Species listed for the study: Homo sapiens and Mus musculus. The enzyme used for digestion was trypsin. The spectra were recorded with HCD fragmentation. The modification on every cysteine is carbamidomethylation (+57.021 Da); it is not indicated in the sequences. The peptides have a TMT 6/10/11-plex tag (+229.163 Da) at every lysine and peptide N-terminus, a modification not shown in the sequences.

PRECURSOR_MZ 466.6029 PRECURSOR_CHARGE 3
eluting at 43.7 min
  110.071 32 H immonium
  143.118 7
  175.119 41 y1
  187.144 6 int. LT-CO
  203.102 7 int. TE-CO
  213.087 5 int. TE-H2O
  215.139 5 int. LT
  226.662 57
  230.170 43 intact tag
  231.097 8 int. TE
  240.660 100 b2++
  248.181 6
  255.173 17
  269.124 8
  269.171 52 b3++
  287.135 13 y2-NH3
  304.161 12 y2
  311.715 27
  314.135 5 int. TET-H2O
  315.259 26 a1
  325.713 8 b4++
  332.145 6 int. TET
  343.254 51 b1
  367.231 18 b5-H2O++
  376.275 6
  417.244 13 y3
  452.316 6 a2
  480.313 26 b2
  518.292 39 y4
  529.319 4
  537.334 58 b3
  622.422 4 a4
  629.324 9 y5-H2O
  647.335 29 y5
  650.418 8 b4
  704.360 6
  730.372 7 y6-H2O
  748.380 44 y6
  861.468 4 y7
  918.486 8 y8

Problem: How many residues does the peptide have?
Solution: Length: 10 residues.

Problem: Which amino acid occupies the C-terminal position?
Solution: Arginine, written R.

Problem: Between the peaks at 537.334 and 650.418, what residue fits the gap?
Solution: Between the peaks lies a gap of 113.084, matching leucine or isoleucine (L/I), for which the residue mass is 113.084.

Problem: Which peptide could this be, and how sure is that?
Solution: IHGLTETIER (almost certain, 99%)

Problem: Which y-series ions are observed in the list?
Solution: y1, y2, y3, y4, y5, y6, y7 and y8.